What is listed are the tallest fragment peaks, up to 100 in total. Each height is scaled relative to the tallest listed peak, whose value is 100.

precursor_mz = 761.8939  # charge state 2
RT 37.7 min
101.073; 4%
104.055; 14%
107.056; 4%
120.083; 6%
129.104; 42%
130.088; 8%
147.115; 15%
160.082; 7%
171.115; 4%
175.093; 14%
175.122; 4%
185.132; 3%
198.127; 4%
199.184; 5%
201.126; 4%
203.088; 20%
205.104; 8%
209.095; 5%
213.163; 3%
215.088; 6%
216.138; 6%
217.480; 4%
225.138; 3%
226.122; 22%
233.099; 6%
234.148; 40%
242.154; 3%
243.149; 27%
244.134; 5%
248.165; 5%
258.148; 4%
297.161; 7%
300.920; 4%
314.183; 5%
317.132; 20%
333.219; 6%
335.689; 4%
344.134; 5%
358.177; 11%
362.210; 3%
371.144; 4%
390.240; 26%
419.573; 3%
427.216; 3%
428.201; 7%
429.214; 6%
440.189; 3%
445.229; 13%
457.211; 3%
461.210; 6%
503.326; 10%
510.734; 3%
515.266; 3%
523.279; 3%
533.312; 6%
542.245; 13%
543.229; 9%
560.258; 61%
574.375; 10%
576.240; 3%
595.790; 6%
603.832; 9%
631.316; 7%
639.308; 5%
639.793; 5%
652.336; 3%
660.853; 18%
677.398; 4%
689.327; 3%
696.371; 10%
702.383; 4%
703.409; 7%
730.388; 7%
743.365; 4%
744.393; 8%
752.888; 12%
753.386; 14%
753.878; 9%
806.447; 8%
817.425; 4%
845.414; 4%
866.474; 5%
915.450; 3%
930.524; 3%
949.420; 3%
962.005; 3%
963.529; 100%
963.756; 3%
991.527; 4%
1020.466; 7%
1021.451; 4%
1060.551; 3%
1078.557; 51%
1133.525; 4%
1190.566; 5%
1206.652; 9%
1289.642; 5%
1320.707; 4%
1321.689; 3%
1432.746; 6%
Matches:
1. MANKDPYEALGVSK 99%
Elemental formula: C66H107N17O22S
Theoretical neutral mass: 1521.7497 Da
Precursor error: +15.4 ppm
Bond coverage: 13 of 13
Protein match: Chaperone protein DnaJ (dnaJ, A0A1D2LEQ7)
Taxon: Brochothrix thermosphacta
Order not fixed by the main ion series: none
Identified fragments:
imm M 104.055
y1-H2O 129.104
y1-NH3 130.088
y1 147.115
internal LG 171.115
a2 175.093
internal AL 185.132
b2 203.088
y2-H2O 216.138
y2 234.148
internal ALG 242.154
internal NK 243.149
internal KD 244.134
b3 317.132
y3 333.219
internal NKD 358.177
y4 390.240
b4-H2O 427.216
b4-NH3 428.201
internal ANKD 429.214
b4 445.229
internal PYEA 461.210
y5 503.326
b9 2+ 510.734
b5-H2O 542.245
b5-NH3 543.229
b5 560.258
b11 2+ 595.790
y11 2+ 603.832
internal PYEALG 631.316
y12-NH3 2+ 652.336
y12 2+ 660.853
y13 2+ 696.371
y7 703.409
p-H2O 2+ 752.888
p-NH3 2+ 753.386
y8 866.474
b8 949.420
y9 963.529
b9 1020.466
y10-H2O 1060.551
y10 1078.557
b11 1190.566
y11 1206.652
b12 1289.642
y12 1320.707

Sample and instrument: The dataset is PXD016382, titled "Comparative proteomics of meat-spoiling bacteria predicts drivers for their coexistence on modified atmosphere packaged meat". Sample details: material: bacterial cells; medium: meat simulation medium; time: exponential growth phase. Proteins were subjected to digestion with trypsin. Tandem mass spectra were obtained on Q Exactive HF-X by means of HCD fragmentation.